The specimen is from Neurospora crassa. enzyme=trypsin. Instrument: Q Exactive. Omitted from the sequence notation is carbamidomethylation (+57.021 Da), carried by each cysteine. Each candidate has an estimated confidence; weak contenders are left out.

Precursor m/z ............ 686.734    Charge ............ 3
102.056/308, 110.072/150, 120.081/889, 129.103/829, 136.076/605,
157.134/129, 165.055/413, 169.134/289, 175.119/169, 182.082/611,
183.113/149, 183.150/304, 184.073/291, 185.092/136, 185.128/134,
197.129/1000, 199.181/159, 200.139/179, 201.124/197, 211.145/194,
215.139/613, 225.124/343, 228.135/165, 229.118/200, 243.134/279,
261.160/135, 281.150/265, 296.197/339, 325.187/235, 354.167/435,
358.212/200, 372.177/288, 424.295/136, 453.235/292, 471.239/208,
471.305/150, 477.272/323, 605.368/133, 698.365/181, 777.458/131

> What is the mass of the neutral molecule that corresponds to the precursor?
By the relation M = (m/z − 1.00728) × 3, M is 2057.180 Da.

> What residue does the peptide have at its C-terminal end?
Y, that is, tyrosine.

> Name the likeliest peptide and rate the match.
EIEVINPLFLLTAKPVVY (prob. 99%)

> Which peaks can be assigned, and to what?
mz,ion
102.06,a1
120.08,F immonium
136.08,Y immonium
169.13,int. PV-CO
182.08,y1
183.15,int. PL-CO
197.13,int. PV
200.14,int. AK
201.12,int. EV-CO
211.15,int. PL
215.14,a2
225.12,b2-H2O
228.14,int. IN
229.12,int. EV
243.13,b2
261.16,int. LF
281.15,y2
296.20,int. PVV
325.19,int. INP
354.17,b3-H2O
358.21,int. PLF
372.18,b3
424.30,int. KPVV
453.24,b4-H2O
471.24,b4
477.27,y4
605.37,y5
698.37,b6
777.46,y7

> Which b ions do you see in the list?
b2, b3, b4 and b6.